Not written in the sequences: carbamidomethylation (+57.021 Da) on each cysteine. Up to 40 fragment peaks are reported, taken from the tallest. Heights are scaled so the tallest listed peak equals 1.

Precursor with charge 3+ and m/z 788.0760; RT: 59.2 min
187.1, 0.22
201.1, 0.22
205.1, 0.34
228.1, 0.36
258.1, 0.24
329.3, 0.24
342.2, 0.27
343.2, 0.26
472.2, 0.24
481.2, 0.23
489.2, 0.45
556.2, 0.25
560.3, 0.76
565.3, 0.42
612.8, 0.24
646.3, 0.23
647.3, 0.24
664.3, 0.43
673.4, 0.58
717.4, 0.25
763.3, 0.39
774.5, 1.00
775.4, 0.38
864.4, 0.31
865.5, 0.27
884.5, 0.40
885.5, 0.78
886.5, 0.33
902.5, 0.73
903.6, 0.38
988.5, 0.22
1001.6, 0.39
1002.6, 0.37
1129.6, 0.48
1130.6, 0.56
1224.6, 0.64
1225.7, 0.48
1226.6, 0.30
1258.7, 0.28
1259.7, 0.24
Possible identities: {"GFMTQVVQNVEQVQTLADNLK": 0.99}
PTMs: none; Molecular formula: C102H168N28O34S; Backbone bonds with an ion: 11 of 20; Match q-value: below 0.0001; Precursor neutral mass: 2361.206 Da
Labelled peaks:
m/z 187.1: b2-H2O
m/z 205.1: b2
m/z 472.2: y4-NH3
m/z 489.2: y4
m/z 556.2: y10-H2O^2
m/z 560.3: y5
m/z 565.3: b5 or y10^2
m/z 646.3: b6-H2O
m/z 647.3: b6-NH3
m/z 664.3: b6
m/z 673.4: y6
m/z 763.3: b7
m/z 774.5: y7
m/z 775.4: y7 13C
m/z 885.5: y8-NH3
m/z 886.5: y8-NH3 13C
m/z 902.5: y8
m/z 903.6: y8 13C
m/z 988.5: b9-NH3
m/z 1001.6: y9
m/z 1129.6: y10
m/z 1258.7: y11
m/z 1259.7: y11 13C

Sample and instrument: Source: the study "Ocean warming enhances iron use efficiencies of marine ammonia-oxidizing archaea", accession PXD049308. Organism: Nitrosopumilus maritimus SCM1. Recorded for this sample: strain: SCM1; material: whole cells; medium: trace metal clean medium with 1 mM ammonia. The protease used was trypsin. The mass spectrometer was Orbitrap Fusion. Expect fragment mass errors of up to 0.5 m/z.